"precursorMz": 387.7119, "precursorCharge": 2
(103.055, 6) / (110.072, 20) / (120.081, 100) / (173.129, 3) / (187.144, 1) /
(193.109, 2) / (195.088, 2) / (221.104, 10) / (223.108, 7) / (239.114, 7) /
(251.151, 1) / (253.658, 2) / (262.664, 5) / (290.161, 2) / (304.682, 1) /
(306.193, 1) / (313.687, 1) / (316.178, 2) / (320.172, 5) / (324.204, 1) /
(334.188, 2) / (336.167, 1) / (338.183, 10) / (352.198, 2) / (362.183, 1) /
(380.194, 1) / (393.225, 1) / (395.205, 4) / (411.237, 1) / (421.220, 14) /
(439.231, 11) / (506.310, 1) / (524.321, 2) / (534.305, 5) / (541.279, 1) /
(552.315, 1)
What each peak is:
immonium H	110.072
immonium F	120.081
a2+	173.129
internal HT-H2O	221.104
y2+	223.108
internal HT	239.114
internal LH	251.151
b3-H2O+	320.172
internal LHT-H2O	334.188
b3+	338.183
internal LHT	352.198
a4+	411.237
b4-H2O+	421.220
b4+	439.231
a5+	524.321
b5-H2O+	534.305
b5+	552.315
First choice: SLHTLFG
How sure: 0.75

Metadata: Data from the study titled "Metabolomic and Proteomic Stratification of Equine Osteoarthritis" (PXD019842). The sample derives from Equus caballus. Recorded for this sample: material: synovial fluid; extract: native (no depletion). For digestion, trypsin was used. Acquisition was done on Q Exactive.